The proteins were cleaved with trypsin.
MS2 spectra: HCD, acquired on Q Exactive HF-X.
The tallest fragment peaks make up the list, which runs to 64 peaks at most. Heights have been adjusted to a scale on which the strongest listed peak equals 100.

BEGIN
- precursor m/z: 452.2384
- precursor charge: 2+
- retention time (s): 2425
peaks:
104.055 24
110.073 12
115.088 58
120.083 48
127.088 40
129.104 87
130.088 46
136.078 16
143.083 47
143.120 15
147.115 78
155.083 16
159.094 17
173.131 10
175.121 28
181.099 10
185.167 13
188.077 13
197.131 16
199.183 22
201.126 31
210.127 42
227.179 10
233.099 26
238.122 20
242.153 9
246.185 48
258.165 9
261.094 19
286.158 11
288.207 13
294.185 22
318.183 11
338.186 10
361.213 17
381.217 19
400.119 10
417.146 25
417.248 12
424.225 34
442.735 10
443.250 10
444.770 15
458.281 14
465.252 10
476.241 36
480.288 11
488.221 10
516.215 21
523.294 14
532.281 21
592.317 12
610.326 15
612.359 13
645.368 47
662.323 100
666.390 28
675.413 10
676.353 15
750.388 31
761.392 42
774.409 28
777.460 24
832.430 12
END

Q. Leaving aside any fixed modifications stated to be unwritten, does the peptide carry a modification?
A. Negative.

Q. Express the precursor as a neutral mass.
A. It is 902.462 Da, since (m/z − 1.00728) × 2 gives that value.

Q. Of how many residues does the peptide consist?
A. 8 residues in total.

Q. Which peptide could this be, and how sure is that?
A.
- AAVWDDVK	99%

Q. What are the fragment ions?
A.
| m/z | ion |
|---|---|
| 115.088 | a2 |
| 129.104 | y1-H2O |
| 130.088 | y1-NH3 |
| 143.083 | b2 |
| 147.115 | y1 |
| 159.094 | Imm-W |
| 242.153 | b3 |
| 246.185 | y2 |
| 361.213 | y3 |
| 417.146 | int(WDD) |
| 476.241 | y4 |
| 516.215 | int(VWDD) |
| 662.323 | y5 |
| 761.392 | y6 |
| 832.430 | y7 |
Further peaks fit a co-eluting peptide: MEIDEIR [z=2] - y1 175.121, b2 261.094, y2 288.207, y3 417.248, y4 532.281, y5 645.368, y6 774.409